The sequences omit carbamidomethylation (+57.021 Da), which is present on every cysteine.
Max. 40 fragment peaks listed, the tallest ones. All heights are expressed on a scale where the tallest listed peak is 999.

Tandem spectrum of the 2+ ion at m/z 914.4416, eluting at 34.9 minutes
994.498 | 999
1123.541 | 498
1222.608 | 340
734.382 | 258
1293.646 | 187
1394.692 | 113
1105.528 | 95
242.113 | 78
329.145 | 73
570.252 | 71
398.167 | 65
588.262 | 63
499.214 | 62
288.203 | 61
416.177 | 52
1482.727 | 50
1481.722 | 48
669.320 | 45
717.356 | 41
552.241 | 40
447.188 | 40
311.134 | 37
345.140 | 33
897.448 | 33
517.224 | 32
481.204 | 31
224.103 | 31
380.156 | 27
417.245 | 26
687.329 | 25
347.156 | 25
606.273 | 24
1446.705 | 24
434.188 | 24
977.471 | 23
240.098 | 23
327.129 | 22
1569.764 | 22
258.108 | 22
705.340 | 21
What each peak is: 288.203 [y2 +LR], 417.245 [y3 +E], 734.382 [y6 +PGY], 897.448 [y7 +Y], 994.498 [y8 +P], 1123.541 [y9 +E], 1222.608 [y10 +V], 1293.646 [y11 +A], 1394.692 [y12 +T], 1481.722 [y13 +S], 347.156 [b4], 434.188 [b5 +S], 606.273 [b7 +TA], 705.340 [b8 +V], 717.356 [y6-NH3], 977.471 [y8-NH3], 1105.528 [y9-H2O], 242.113 [b3-H2O], 329.145 [b4-H2O], 416.177 [b5-H2O], 517.224 [b6-H2O], 588.262 [b7-H2O], 687.329 [b8-H2O], 447.188 [int(PGYE)], 1482.727 [y13 M+1]
Best hit: ATSSSTAVEPYPGYELR, 0.99
Chemical formula: C80H122N20O29 | Precursor mass error: -0.0 ppm | Intensity explained: 85% | Taxon: Chaetomium thermophilum | Termini: one end was not made by the enzyme

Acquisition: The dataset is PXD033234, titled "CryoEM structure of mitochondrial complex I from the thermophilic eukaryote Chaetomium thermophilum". Organism: Thermochaetoides thermophila. Experimental condition: material: purified mitochondrial complex I. The proteins underwent trypsin digestion. Note that the data were acquired on Orbitrap Fusion Lumos with HCD fragmentation.